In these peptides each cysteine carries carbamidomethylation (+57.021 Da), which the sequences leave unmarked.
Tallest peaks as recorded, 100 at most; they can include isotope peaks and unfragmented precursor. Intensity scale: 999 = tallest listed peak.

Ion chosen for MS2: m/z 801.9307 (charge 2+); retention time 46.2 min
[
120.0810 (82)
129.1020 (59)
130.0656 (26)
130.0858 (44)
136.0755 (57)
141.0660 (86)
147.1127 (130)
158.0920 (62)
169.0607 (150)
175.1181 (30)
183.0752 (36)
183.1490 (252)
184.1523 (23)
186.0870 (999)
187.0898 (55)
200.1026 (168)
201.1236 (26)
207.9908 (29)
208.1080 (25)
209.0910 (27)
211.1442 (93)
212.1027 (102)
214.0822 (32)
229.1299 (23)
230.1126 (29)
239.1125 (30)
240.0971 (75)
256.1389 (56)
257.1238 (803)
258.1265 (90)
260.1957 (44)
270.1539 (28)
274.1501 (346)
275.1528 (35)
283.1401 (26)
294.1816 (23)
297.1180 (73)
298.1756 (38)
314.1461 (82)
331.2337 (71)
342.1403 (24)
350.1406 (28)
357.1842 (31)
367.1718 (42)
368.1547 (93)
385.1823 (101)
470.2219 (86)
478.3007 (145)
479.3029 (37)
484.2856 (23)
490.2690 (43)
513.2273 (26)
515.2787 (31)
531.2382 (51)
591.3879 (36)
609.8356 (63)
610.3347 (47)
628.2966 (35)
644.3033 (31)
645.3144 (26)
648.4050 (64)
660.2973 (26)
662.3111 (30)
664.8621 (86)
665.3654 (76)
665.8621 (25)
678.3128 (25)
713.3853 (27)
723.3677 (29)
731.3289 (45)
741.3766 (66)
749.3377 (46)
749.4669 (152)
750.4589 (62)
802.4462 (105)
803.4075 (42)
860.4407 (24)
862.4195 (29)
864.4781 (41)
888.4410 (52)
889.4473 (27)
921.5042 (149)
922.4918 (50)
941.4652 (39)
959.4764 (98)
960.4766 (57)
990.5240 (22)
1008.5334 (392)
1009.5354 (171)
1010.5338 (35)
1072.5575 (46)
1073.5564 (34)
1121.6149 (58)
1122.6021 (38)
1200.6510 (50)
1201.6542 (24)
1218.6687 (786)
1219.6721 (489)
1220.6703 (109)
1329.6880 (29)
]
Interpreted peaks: 120.0810 (imm(F)) | 129.1020 (y1-H2O) | 130.0858 (y1-NH3) | 147.1127 (y1) | 158.0920 (a2) | 169.0607 (b2-NH3) | 183.1490 (internal PI-CO) | 184.1523 (internal PI-CO M+1) | 186.0870 (b2) | 187.0898 (b2 M+1) | 200.1026 (internal AQ) | 201.1236 (internal IS) | 211.1442 (internal PI) | 229.1299 (a3) | 239.1125 (b3-H2O) | 240.0971 (b3-NH3) | 257.1238 (b3) | 258.1265 (b3 M+1) | 260.1957 (y2) | 298.1756 (internal PIS) | 314.1461 (internal NAQ) | 331.2337 (y3) | 357.1842 (a4) | 367.1718 (b4-H2O) | 368.1547 (b4-NH3) | 385.1823 (b4) | 470.2219 (internal PISGD) | 478.3007 (y4) | 479.3029 (y4 M+1) | 591.3879 (y5) | 609.8356 (y12++) | 610.3347 (y12++ M+1) | 648.4050 (y6) | 664.8621 (y13-H2O++) | 665.3654 (y13-H2O++ M+1) | 665.8621 (y13-H2O++ M+2) | 864.4781 (y8) | 921.5042 (y9) | 990.5240 (y10-H2O) | 1008.5334 (y10) | 1009.5354 (y10 M+1) | 1010.5338 (y10 M+2) | 1121.6149 (y11) | 1200.6510 (y12-H2O) | 1201.6542 (y12-H2O M+1) | 1218.6687 (y12) | 1219.6721 (y12 M+1) | 1220.6703 (y12 M+2) | 1329.6880 (y13-NH3)
Putative peptide: ANAQPISGDTGLFAIK
Conf.: near certain
Monoisotopic mass: 1601.8413 Da; Matched intensity: 73%; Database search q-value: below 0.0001; Measured neutral mass: 1601.847 Da

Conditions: Proteins were cut into peptides with trypsin. Mass spectrometer: Q Exactive. Fragmentation method: HCD.